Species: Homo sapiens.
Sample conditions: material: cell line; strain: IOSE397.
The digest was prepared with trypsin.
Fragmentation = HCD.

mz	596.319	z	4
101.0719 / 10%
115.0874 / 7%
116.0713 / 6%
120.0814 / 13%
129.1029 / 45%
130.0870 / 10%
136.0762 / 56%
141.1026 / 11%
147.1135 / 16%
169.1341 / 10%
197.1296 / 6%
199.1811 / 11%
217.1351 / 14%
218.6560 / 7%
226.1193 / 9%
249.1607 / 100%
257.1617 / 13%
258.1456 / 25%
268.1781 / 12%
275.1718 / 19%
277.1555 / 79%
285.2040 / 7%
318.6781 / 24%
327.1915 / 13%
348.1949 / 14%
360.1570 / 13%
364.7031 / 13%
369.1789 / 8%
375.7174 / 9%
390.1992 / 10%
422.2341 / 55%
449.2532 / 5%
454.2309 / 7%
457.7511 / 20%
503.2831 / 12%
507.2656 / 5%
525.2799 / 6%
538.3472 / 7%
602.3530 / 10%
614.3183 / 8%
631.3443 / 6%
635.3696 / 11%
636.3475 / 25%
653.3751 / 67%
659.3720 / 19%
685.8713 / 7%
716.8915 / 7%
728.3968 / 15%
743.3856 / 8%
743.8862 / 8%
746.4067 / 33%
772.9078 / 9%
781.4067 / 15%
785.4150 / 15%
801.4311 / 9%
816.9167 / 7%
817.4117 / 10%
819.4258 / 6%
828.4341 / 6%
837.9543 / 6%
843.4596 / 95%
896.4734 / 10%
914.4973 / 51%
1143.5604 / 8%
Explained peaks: 101.0719 immonium Q, 120.0814 immonium F, 129.1029 y1-18, 130.0870 y1-17, 147.1135 y1, 257.1617 y2-18, 258.1456 y2-17, 268.1781 b2-17, 275.1718 y2, 285.2040 b2, 318.6781 b6-17^2, 327.1915 b6^2, 360.1570 internal DPF, 364.7031 y6^2, 369.1789 internal PVGD, 375.7174 b7^2, 390.1992 y3, 449.2532 b8^2, 454.2309 internal PQID, 503.2831 y4, 538.3472 b5, 614.3183 y5-17, 631.3443 y5, 635.3696 b6-18, 636.3475 b6-17, 653.3751 b6, 685.8713 y12^2, 728.3968 y6, 743.3856 y13^2, 743.8862 y13^2 iso1, 785.4150 y7, 816.9167 y14^2, 817.4117 y14^2 iso1, 819.4258 b15-17^2, 1143.5604 y10
Assignment: KRPVGDPFDVKTEQGPQIDQK
Probability correct: 99%
Mods: none; Calculated monoisotopic mass: 2381.2339 Da; Matched intensity: 42%; Protein's organism: Homo sapiens